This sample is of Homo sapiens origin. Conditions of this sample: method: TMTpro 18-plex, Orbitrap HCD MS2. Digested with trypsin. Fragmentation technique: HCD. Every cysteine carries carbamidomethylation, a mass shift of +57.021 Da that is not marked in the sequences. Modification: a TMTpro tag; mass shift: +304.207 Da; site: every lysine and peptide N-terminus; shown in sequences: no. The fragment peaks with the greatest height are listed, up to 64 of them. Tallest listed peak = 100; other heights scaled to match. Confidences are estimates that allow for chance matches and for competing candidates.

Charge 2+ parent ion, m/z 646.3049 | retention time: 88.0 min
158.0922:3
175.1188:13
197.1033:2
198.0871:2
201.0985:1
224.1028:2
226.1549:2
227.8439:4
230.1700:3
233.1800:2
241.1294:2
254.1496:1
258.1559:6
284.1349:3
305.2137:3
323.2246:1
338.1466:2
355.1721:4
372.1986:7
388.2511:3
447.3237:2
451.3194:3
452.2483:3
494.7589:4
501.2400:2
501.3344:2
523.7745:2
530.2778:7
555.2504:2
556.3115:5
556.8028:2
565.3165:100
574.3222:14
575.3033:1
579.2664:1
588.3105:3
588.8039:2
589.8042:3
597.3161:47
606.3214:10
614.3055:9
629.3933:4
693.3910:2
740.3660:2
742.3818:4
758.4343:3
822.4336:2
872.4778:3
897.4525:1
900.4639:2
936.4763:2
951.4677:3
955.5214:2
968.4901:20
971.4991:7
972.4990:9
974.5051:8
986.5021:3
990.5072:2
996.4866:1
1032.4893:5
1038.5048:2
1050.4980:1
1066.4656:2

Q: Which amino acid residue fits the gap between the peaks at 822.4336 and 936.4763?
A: Taking the difference yields 114.0427, in agreement with asparagine (N), residue mass 114.0429.

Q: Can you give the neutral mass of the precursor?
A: Take the m/z, subtract 1.00728, multiply what remains by 2, and you get 1290.595 Da.

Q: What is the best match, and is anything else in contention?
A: M(ox)LQENT(ph)R
Chance of being right: 0.99

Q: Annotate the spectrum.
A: prec-H3PO4++ (597.3161), y1 (175.1188), prec-CH4SO++ (614.3055), y3-H3PO4 (372.1986), y2-H3PO4 (258.1559), y6-H3PO4 (742.3818), b3-CH4SO (629.3933), b4-CH4SO (758.4343), b1 (452.2483), b5-CH4SO (872.4778), intact tag (305.2137), y1-NH3 (158.0922), b2-CH4SO (501.3344), b5 (936.4763), b3 (693.3910), b4 (822.4336), y4-H3PO4 (501.2400)